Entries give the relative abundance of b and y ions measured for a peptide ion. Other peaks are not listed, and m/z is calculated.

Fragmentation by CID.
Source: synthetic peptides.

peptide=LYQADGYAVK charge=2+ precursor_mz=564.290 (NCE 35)
mz 246.181 abund 2 "y2+"
mz 269.155 abund 1 "y5++"
mz 277.155 abund 27 "b2+"
mz 317.218 abund 6 "y3+"
mz 326.669 abund 1 "y6++"
mz 362.187 abund 1 "y7++"
mz 405.213 abund 17 "b3+"
mz 426.217 abund 26 "y8++"
mz 476.250 abund 7 "b4+"
mz 480.282 abund 2 "y4+"
mz 507.748 abund 16 "y9++"
mz 537.303 abund 11 "y5+"
mz 591.277 abund 6 "b5+"
mz 648.299 abund 1 "b6+"
mz 652.330 abund 19 "y6+"
mz 723.367 abund 58 "y7+"
mz 811.362 abund 3 "b7+"
mz 851.426 abund 100 "y8+"
mz 882.399 abund 2 "b8+"
mz 981.468 abund 11 "b9+"
mz 1014.489 abund 4 "y9+"

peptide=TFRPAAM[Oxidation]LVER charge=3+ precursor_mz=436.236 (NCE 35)
mz 175.119 abund 7 "y1+"
mz 202.119 abund 2 "y3++"
mz 203.116 abund 1 "b3++"
mz 249.123 abund 11 "b2+"
mz 251.642 abund 1 "b4++"
mz 258.661 abund 6 "y4++"
mz 287.161 abund 2 "b5++"
mz 304.162 abund 23 "y2+"
mz 322.679 abund 11 "b6++"
mz 332.178 abund 26 "y5++"
mz 367.697 abund 7 "y6++"
mz 396.197 abund 100 "b7++"
mz 403.215 abund 52 "y7++"
mz 403.230 abund 52 "y3+"
mz 405.224 abund 8 "b3+"
mz 451.742 abund 8 "y8++"
mz 452.739 abund 45 "b8++"
mz 502.273 abund 17 "b9++"
mz 502.277 abund 17 "b4+"
mz 516.314 abund 55 "y4+"
mz 529.792 abund 84 "y9++"
mz 566.795 abund 4 "b10++"
mz 573.314 abund 7 "b5+"
mz 603.327 abund 31 "y10++"
mz 644.352 abund 21 "b6+"
mz 663.349 abund 6 "y5+"
mz 734.387 abund 1 "y6+"
mz 791.387 abund 11 "b7+"
mz 805.424 abund 1 "y7+"
mz 904.471 abund 2 "b8+"

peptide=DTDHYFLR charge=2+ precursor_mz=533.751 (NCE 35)
mz 175.119 abund 10 "y1+"
mz 217.082 abund 3 "b2+"
mz 235.088 abund 1 "b4++"
mz 288.203 abund 10 "y2+"
mz 299.671 abund 1 "y4++"
mz 332.109 abund 1 "b3+"
mz 390.153 abund 1 "b6++"
mz 435.271 abund 49 "y3+"
mz 446.695 abund 1 "b7++"
mz 469.168 abund 17 "b4+"
mz 476.238 abund 84 "y7++"
mz 598.335 abund 100 "y4+"
mz 632.231 abund 14 "b5+"
mz 735.394 abund 26 "y5+"
mz 779.299 abund 8 "b6+"
mz 850.421 abund 16 "y6+"
mz 892.384 abund 9 "b7+"
mz 951.468 abund 1 "y7+"

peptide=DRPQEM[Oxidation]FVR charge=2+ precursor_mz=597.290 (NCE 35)
mz 175.119 abund 2 "y1+"
mz 249.127 abund 1 "b4++"
mz 272.135 abund 5 "b2+"
mz 274.187 abund 1 "y2+"
mz 284.649 abund 1 "y4++"
mz 369.188 abund 1 "b3+"
mz 387.166 abund 1 "b6++"
mz 413.200 abund 1 "y6++"
mz 421.256 abund 1 "y3+"
mz 460.700 abund 1 "b7++"
mz 461.726 abund 6 "y7++"
mz 497.247 abund 1 "b4+"
mz 510.234 abund 1 "b8++"
mz 539.777 abund 100 "y8++"
mz 568.291 abund 5 "y4+"
mz 626.289 abund 7 "b5+"
mz 697.334 abund 1 "y5+"
mz 773.325 abund 1 "b6+"
mz 825.392 abund 1 "y6+"
mz 920.393 abund 2 "b7+"
mz 922.445 abund 12 "y7+"
mz 1019.461 abund 5 "b8+"

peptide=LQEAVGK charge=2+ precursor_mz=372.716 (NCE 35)
mz 147.113 abund 2 "y1+"
mz 204.134 abund 9 "y2+"
mz 242.150 abund 40 "b2+"
mz 252.145 abund 1 "y5++"
mz 303.203 abund 3 "y3+"
mz 316.174 abund 5 "y6++"
mz 442.230 abund 2 "b4+"
mz 503.282 abund 100 "y5+"
mz 541.298 abund 4 "b5+"
mz 598.320 abund 1 "b6+"
mz 631.341 abund 15 "y6+"